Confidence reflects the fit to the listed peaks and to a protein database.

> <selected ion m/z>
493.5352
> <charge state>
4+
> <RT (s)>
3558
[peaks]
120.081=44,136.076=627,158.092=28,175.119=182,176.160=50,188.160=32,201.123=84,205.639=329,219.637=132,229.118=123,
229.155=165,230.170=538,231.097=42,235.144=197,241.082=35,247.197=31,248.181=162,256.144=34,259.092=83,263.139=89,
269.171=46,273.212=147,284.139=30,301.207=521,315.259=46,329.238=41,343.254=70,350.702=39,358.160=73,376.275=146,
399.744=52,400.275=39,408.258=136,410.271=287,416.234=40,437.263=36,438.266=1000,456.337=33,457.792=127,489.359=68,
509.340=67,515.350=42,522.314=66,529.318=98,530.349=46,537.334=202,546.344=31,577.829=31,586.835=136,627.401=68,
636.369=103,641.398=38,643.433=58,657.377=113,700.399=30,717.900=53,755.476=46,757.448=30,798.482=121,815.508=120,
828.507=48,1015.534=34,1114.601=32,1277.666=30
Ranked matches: {"(tmt)-AHVYVEEVPWK(tmt)R": "high, 99%"}
Mods: a TMT 6/10/11-plex tag on the N-terminus and a TMT 6/10/11-plex tag on K11
Molecular formula: C87[13C]8H145N21[15N]2O22
Matched intensity: 74%
Bond coverage: 9 of 11
Precursor neutral mass: 1970.112 Da
Peak labels:
136.076 → imm. Y
158.092 → y1-NH3
175.119 → y1
201.123 → int(VE-CO)
219.637 → b2 2+
229.118 → int(VE)
230.170 → whole tag
231.097 → int(EE-CO)
235.144 → int(VY-CO)
241.082 → int(EE-H2O)
256.144 → int(PW-CO)
259.092 → int(EE)
263.139 → int(VY)
269.171 → b3 2+
273.212 → a1
284.139 → int(PW)
301.207 → b1
350.702 → b4 2+
358.160 → int(VEE)
399.744 → y4-NH3 2+
408.258 → y4 2+
410.271 → a2
438.266 → b2
457.792 → y5 2+
509.340 → a3
515.350 → y2-NH3
522.314 → y6 2+
537.334 → b3
577.829 → y7-H2O 2+
586.835 → y7 2+
636.369 → y8 2+
641.398 → int(PWK(tmt))
700.399 → b4
717.900 → y9 2+
798.482 → y4-NH3
815.508 → y4

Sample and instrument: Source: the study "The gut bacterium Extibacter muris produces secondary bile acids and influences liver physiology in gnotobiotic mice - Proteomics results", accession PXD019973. The specimen is from Mus musculus. The sample: material: liver. The proteins underwent trypsin digestion. Spectra were acquired on Q Exactive HF.